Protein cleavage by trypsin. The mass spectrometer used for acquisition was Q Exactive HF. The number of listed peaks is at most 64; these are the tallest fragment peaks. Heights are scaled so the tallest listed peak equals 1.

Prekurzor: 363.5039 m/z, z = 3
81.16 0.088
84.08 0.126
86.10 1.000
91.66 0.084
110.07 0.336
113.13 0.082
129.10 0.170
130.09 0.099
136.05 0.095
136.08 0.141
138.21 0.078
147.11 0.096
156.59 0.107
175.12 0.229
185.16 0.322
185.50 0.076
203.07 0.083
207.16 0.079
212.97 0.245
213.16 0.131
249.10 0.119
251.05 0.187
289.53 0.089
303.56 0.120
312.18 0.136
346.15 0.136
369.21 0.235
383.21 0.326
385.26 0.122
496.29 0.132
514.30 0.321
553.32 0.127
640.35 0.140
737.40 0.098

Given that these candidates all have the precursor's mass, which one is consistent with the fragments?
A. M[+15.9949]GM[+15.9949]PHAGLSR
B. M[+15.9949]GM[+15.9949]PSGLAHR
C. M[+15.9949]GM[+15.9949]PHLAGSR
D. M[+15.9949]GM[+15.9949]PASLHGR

The peptide is M[+15.9949]GM[+15.9949]PSGLAHR (B).

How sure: 0.99
Peaks accounted for: {"imm. L/I": 86.10, "imm. H": 110.07, "y2 2+": 156.59, "y1": 175.12, "y2": 312.18, "y7 2+": 369.21, "y3": 383.21, "y5": 553.32, "y6": 640.35, "y7": 737.40}